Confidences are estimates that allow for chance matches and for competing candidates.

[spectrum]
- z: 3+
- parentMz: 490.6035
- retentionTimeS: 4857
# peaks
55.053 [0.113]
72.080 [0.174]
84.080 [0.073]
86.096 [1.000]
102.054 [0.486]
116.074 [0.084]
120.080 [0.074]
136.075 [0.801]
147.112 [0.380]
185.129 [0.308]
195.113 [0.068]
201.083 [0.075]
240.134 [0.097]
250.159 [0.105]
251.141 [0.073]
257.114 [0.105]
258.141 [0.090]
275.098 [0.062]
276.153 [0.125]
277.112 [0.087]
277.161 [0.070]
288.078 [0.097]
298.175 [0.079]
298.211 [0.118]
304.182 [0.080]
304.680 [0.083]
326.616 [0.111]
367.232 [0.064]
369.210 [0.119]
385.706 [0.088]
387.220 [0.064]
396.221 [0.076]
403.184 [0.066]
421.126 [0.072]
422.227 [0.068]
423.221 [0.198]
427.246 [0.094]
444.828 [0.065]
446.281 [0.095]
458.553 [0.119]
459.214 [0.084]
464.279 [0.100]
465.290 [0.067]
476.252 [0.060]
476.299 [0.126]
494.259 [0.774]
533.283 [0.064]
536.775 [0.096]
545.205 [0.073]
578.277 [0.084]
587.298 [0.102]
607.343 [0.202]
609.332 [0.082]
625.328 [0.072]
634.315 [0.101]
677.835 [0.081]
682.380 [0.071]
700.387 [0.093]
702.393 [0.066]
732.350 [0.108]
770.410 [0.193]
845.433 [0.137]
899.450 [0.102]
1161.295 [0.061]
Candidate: LALTTAEYLAFEK
Confidence: 0.99
Could also be: none
PTMs: none; Precursor error: +5.0 ppm; Share of listed intensity explained: 61%; Cleavages seen: 9 of 12; From protein: A-type ATP synthase subunit B (atpB, I3R1D2); Protein positions: 230-242; Taxon: Haloferax mediterranei; Precursor neutral mass: 1468.789 Da; Order not shown by the fragments: L1-A2, T4-A6
Ions assigned:
84.080 → immonium K-17
86.096 → immonium L/I
102.054 → immonium E
120.080 → immonium F
136.075 → immonium Y
147.112 → y1
185.129 → b2
258.141 → y2-18
276.153 → y2
298.211 → b3
385.706 → y6(2+)
387.220 → internal-ALTT
403.184 → internal-TTAE
423.221 → y3
476.252 → y4-18
494.259 → y4
578.277 → y10-17(2+)
607.343 → y5
682.380 → b7-18
700.387 → b7
770.410 → y6
845.433 → b8-18
899.450 → y7

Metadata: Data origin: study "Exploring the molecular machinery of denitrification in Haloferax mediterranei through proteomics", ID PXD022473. Sample source (organism): Haloferax mediterranei ATCC 33500. Conditions of this sample: strain: R-4 (ATCC 33500); material: membrane fraction (detergent micelles); genotype: wild type; treatment: anaerobic with 50 mM nitrate (denitrifying); time: 6 days anaerobic incubation; medium: 20% salt water with 0.5% yeast extract; extract: Triton X-100 solubilised membrane proteins; method: reversed-phase peptide LC, positive ESI QTOF, Auto MS/MS. Digestion was done with trypsin. The spectra were recorded with CID fragmentation.